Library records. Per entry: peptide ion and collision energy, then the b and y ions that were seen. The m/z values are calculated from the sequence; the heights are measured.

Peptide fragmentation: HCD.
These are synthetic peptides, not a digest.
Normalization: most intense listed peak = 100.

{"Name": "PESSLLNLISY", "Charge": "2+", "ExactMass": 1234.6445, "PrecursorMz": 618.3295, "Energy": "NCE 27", "ms2": [[182.081,42,"y1"],[227.103,6,"b2"],[269.113,100,"y2"],[314.135,5,"b3"],[382.197,7,"y3"],[401.167,3,"b4"],[495.281,2,"y4"],[514.251,13,"b5"],[609.324,8,"y5"],[627.335,19,"b6"],[741.378,51,"b7"],[854.462,61,"b8"],[922.524,3,"y8"],[967.546,16,"b9"],[1054.578,4,"b10"]]}

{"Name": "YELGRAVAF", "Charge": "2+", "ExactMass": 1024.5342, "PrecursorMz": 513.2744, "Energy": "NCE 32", "ms2": [[166.086,27,"y1"],[237.123,13,"y2"],[293.113,29,"b2"],[345.682,2,"b6^2"],[563.330,1,"y5"],[619.320,3,"b5"],[620.352,29,"y6"],[690.357,8,"b6"],[733.436,100,"y7"],[789.425,17,"b7"],[860.462,16,"b8"],[862.478,29,"y8"]]}

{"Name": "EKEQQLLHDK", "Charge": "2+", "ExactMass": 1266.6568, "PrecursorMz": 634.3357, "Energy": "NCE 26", "ms2": [[147.113,40,"y1"],[262.140,40,"y2"],[399.199,60,"y3"],[561.283,40,"b9^2"],[569.814,40,"y9^2"],[753.425,40,"y6"],[881.484,40,"y7"],[1010.527,100,"y8"]]}

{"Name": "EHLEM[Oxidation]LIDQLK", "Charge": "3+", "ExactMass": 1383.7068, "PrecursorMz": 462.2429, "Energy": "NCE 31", "ms2": [[147.113,20,"y1"],[255.121,1,"b4^2"],[260.197,29,"y2"],[267.109,15,"b2"],[328.639,9,"b5^2"],[380.193,14,"b3"],[388.255,12,"y3"],[503.282,100,"y4"],[509.235,31,"b4"],[616.366,51,"y5"],[656.271,44,"b5"],[729.451,11,"y6"],[769.355,23,"b6"]]}